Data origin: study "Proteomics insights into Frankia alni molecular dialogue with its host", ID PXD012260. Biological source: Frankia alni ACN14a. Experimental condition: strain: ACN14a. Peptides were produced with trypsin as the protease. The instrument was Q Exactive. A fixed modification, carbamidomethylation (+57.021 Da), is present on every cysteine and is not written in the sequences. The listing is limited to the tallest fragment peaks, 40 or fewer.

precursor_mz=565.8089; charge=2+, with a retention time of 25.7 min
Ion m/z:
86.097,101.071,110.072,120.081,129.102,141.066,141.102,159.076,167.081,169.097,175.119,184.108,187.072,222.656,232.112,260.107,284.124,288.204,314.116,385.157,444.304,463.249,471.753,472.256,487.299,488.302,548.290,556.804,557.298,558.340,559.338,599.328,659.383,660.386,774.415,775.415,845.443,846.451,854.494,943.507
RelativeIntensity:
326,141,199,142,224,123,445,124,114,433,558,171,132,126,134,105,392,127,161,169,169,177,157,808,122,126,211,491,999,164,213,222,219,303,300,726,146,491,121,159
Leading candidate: QMAAIGDRLR
P(correct): 0.99
PTMs: none
Precursor error: +0.6 ppm
Bond coverage: 5 of 9
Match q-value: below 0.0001
Taxon: Frankia alni
Residues the ladder does not order: Q1-M2, A3-G6
Peak assignments: 175.119 -> y1 | 288.204 -> y2 | 444.304 -> y3 | 559.338 -> y4 | 260.107 -> b2 | 599.328 -> y5-NH3 | 854.494 -> y8-NH3 | 314.116 -> b3-NH3 | 385.157 -> b4-NH3 | 101.071 -> a1 | 232.112 -> a2 | 556.804 -> precursor-H2O 2+ | 557.298 -> precursor-NH3 2+ | 86.097 -> imm L/I